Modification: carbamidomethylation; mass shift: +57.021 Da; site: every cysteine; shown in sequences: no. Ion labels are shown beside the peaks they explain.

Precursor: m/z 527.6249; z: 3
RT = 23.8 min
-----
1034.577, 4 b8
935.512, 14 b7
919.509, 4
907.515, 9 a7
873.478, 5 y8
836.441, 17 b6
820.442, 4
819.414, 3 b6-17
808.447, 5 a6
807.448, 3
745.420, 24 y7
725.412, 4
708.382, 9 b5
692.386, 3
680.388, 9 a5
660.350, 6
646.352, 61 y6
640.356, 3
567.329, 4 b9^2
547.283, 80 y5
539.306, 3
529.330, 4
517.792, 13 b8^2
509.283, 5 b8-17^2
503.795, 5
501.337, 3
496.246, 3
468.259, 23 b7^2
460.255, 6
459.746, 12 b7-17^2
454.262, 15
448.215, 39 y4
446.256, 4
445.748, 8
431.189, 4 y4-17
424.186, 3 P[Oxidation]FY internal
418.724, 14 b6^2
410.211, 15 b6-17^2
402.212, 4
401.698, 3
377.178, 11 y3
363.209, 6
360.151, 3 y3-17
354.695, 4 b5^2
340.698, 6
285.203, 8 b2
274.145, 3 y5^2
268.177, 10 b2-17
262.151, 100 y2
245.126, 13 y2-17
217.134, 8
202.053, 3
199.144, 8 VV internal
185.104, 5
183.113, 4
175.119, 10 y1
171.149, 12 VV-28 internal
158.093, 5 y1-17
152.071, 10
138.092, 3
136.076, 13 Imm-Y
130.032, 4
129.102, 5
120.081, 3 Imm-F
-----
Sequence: KRP[Oxidation]FYQVVVADSR [65%]
Neutral mass: 1579.853 Da

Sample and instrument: Conditions of this sample: method: data-dependent acquisition. Proteolytic enzyme: trypsin. MS/MS fragmentation: HCD.